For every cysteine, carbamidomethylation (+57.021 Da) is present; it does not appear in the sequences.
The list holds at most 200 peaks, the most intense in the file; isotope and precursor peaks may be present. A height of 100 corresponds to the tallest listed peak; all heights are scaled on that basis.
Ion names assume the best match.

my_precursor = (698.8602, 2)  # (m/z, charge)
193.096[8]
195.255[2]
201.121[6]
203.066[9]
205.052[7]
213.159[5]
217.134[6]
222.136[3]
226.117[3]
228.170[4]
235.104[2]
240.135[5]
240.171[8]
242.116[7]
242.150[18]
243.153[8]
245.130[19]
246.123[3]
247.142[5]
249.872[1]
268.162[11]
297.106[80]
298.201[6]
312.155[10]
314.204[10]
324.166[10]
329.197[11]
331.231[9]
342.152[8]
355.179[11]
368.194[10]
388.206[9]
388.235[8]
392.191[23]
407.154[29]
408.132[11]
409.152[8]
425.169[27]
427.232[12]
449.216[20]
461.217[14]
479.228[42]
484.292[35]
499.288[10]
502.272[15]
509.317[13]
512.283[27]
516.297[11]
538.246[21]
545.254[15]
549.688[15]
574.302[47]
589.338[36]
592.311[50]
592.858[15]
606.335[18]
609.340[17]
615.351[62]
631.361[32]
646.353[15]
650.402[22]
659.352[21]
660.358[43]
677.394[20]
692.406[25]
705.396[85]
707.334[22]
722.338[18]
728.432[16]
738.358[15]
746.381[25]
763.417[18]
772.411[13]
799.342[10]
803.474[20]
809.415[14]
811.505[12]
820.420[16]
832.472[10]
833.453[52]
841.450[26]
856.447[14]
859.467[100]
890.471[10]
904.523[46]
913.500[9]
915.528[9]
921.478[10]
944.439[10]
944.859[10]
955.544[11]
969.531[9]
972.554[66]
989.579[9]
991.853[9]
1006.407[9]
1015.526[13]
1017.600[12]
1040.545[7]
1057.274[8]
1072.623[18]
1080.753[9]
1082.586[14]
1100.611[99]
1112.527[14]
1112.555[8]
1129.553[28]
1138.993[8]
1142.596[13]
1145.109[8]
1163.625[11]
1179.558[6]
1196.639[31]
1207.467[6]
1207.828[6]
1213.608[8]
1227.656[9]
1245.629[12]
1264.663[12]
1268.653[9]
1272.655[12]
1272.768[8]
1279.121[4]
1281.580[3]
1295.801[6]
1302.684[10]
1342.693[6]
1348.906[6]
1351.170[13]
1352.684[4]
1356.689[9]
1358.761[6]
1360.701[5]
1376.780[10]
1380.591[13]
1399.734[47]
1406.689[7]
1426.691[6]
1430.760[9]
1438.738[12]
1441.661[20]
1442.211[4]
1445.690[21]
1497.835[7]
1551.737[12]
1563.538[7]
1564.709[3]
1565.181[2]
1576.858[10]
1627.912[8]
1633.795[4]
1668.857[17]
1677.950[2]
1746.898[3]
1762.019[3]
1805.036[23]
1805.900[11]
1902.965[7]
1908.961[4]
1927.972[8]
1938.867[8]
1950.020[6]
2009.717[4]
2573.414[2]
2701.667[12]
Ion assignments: 240.171 is a3; 268.162 is b3; 297.106 is y2; 314.204 is int. SLL; 392.191 is int. PFF; 407.154 is y3-H2O; 408.132 is y3-NH3; 425.169 is y3; 479.228 is int. PFFS; 484.292 is a5; 512.283 is b5; 538.246 is y4; 592.311 is int. PFFSL; 631.361 is a6; 659.352 is b6; 705.396 is int. PFFSLL; 738.358 is y6; 746.381 is b7; 841.450 is b8-H2O; 859.467 is b8; 972.554 is b9; 1082.586 is b10-H2O; 1100.611 is b10; 1112.527 is y9-NH3; 1129.553 is y9
Best candidate: GPIPFFSLLQYD - 99%
Modifications: none
Monoisotopic mass: 1395.7075 Da
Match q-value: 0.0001
Protein match: Adenine phosphoribosyltransferase (Aprt, P08030)
Position in protein: 169-180
Organism: Mus musculus
Observed mass: 1395.706 Da
Residues whose order the peaks leave open: G1-I3, P4-F5, Y11-D12

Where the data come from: This sample is of Mus musculus origin. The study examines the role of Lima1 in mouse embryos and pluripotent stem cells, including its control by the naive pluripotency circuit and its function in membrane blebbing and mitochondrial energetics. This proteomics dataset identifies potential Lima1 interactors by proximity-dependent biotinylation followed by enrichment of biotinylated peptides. Sample details: treatment: proximity-dependent biotinylation of Lima1 interactors; extract: anti-biotin antibody enrichment of biotinylated peptides. Proteolysis: trypsin. The experiment used timsTOF Pro as its mass spectrometer. The peak lists were processed by MaxQuant, which moves fragments of known charge to their 1+ m/z.